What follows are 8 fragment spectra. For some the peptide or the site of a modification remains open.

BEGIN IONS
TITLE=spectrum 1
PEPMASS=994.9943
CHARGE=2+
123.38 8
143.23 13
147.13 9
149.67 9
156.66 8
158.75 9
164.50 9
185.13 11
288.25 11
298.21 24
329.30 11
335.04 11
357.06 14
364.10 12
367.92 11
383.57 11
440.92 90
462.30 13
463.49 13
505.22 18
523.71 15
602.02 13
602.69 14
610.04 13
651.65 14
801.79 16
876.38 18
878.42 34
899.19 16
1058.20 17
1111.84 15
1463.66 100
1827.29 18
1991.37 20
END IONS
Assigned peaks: 185.13 [b2]; 298.21 [b3]; 505.22 [y4]; 878.42 [y7]; 1463.66 [y13]
Candidate: LAIIDPTSGDQPLYNEDK
Conf.: 0.90
Theoretical neutral mass: 1987.9739 Da

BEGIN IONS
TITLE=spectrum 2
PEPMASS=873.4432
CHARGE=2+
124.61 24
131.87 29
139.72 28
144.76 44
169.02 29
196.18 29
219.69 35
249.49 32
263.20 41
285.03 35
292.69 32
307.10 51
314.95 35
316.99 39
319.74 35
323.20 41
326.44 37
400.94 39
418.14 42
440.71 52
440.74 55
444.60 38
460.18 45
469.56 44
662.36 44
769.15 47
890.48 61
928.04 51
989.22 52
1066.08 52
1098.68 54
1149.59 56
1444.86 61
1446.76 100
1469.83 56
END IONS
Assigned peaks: 662.36 [y5]; 890.48 [y7]; 1149.59 [y10]; 1446.76 [y13]
Candidate: ANNPSLSTAVENPYLR
Conf.: 0.90
Theoretical neutral mass: 1744.8744 Da

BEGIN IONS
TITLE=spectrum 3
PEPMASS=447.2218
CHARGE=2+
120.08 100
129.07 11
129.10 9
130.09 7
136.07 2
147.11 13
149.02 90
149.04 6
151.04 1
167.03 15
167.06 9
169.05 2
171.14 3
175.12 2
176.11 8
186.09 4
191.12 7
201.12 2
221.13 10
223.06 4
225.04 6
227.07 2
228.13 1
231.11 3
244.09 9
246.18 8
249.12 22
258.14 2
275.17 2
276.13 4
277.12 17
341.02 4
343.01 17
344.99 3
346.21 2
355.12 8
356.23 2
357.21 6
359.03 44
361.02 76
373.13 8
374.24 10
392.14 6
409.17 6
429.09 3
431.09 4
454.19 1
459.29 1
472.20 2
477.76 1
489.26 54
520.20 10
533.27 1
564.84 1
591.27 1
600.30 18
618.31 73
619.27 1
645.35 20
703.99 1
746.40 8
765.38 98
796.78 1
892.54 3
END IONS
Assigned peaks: 120.08 [immonium F]; 129.07 [b2]; 129.10 [y1-H2O]; 130.09 [y1-NH3]; 147.11 [y1]; 228.13 [int QV]; 244.09 [int DQ]; 246.18 [y2]; 249.12 [int FE-CO]; 276.13 [b3]; 277.12 [int FE]; 355.12 [int EDQ-H2O]; 356.23 [y3-H2O]; 357.21 [y3-NH3]; 373.13 [int EDQ]; 374.24 [y3]; 392.14 [int FED]; 472.20 [int EDQV]; 489.26 [y4]; 520.20 [b5]; 600.30 [y5-H2O]; 618.31 [y5]; 765.38 [y6]
Candidate: GAFEDQVK
Conf.: 0.99
Theoretical neutral mass: 892.4290 Da

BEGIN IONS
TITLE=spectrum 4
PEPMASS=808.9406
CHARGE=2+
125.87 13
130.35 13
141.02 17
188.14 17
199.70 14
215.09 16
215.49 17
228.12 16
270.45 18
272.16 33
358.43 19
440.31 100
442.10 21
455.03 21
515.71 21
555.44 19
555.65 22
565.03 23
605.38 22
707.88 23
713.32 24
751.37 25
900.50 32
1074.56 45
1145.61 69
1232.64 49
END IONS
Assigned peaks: 272.16 [b3]; 707.88 [y14-H2O++]; 900.50 [y8]; 1074.56 [y10]; 1145.61 [y11]; 1232.64 [y12]
Candidate: LASLSASSPVESILDK
Conf.: 0.90
Theoretical neutral mass: 1615.8669 Da

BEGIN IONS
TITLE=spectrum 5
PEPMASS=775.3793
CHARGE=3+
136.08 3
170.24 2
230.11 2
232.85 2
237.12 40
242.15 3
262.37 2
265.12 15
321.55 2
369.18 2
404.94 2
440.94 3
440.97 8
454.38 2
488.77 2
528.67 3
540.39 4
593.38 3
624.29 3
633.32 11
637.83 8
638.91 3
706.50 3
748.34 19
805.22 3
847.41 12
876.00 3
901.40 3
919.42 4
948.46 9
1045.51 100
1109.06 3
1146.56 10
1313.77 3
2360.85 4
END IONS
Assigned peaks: 136.08 [immonium Y]; 230.11 [int QT]; 237.12 [a2]; 242.15 [int LQ]; 265.12 [b2]; 633.32 [y6]; 748.34 [y7]; 847.41 [y8]; 919.42 [b9-H2O]; 948.46 [y9]; 1045.51 [y10]; 1146.56 [y11]
Candidate: TYNTAADSLLQTPTVDSENGVK
Conf.: 0.90
Theoretical neutral mass: 2323.1179 Da

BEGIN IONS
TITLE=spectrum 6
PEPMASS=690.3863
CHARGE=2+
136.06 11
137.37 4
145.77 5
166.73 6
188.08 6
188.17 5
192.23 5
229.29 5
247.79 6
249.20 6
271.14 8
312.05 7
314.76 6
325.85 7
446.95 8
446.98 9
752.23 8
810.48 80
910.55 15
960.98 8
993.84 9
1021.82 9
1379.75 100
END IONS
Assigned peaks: 271.14 [b3]; 810.48 [y7]
Candidate: VGNAEVPNNKPLK
Conf.: 0.60

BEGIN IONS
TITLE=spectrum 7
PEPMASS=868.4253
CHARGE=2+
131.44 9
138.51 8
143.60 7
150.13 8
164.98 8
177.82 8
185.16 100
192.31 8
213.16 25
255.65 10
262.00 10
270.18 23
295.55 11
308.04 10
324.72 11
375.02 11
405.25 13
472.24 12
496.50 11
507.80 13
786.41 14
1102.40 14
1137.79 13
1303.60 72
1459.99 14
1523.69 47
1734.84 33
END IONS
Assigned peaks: 185.16 [a2]; 213.16 [b2]; 270.18 [b3]; 405.25 [y3-H2O]; 786.41 [y6]; 1303.60 [y11]; 1523.69 [y13]
Candidate: VIGYSDTDVAEYIYK
Conf.: 0.90
Theoretical neutral mass: 1734.8352 Da

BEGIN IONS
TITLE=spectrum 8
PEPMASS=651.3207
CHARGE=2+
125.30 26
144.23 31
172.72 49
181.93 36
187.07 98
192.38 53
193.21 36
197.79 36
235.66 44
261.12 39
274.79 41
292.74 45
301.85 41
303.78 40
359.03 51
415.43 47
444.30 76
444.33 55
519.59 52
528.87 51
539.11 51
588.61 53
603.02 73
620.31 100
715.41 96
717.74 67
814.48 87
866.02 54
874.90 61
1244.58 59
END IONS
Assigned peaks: 187.07 [b2]; 715.41 [y6]; 814.48 [y7]
Candidate: DADGEVLAQIDR
Conf.: 0.90
Theoretical neutral mass: 1300.6259 Da

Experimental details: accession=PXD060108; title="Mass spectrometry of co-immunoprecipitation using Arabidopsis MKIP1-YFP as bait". Biological source: Arabidopsis thaliana. Soluble leaf proteins immunoprecipitated with anti-YFP µMACS beads; TCA precipitation, microwave trypsin digestion, optional Phoenix cleanup; nanoAcquity C18 90-min gradient, Q Exactive DDA top12 HCD; MaxQuant. Protease for the digest: trypsin. The instrument used was Q Exactive. Charge deconvolution was applied to those fragments whose charge was readable.